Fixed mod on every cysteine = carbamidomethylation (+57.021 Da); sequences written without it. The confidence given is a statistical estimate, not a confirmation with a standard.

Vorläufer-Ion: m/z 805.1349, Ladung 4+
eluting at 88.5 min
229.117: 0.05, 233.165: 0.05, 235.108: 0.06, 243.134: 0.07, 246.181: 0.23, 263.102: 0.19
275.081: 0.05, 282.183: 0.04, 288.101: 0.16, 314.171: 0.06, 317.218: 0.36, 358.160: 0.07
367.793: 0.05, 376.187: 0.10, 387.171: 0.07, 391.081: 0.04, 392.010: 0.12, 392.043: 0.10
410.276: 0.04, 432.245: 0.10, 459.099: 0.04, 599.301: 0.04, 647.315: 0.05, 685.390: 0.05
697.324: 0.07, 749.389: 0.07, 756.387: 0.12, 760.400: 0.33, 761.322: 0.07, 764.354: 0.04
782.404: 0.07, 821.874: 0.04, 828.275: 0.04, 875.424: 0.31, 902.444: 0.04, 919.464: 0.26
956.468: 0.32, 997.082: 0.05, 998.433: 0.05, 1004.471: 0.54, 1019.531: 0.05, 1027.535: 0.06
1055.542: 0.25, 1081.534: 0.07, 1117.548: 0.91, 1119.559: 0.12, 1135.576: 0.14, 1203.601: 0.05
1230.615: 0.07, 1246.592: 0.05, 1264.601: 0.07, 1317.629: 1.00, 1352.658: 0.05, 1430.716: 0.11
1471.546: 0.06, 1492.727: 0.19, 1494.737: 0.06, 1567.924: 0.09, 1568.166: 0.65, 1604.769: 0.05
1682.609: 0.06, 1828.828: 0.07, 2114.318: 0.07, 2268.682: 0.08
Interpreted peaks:
m/z 246.181: y2+
m/z 314.171: b3+
m/z 317.218: y3+
m/z 358.160: internal-IED
m/z 376.187: internal-EVF
m/z 432.245: y4+
m/z 685.390: y7-CH4SO+
m/z 749.389: y7+
m/z 956.468: b8+
m/z 1004.471: b16-H2O++
m/z 1027.535: a9+
m/z 1055.542: b9+
m/z 1317.629: b11+
m/z 1430.716: b12+
Possible sequences:
1) AEIEDIREVFDLFDFWDGRDGM(ox)IDAVK - 90%
Calculated monoisotopic mass: 3216.5074 Da; Precursor mass error: +1.0 ppm; Intensity explained: 37%; Bond coverage: 9 of 26; Precursor neutral mass: 3216.510 Da; Stretches of unproven order: A1-I3, E4-E8, F10-D11, F13-D20, G21-I23, V26-K27

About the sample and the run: The sample was obtained from Schistosoma mansoni. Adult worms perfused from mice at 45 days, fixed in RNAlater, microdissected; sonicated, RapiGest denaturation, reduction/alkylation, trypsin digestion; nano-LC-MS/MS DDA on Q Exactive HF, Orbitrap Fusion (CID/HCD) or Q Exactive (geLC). Experimental condition: material: esophageal fragment; time: adult, 45 days after mouse infection. Digestion protease: trypsin.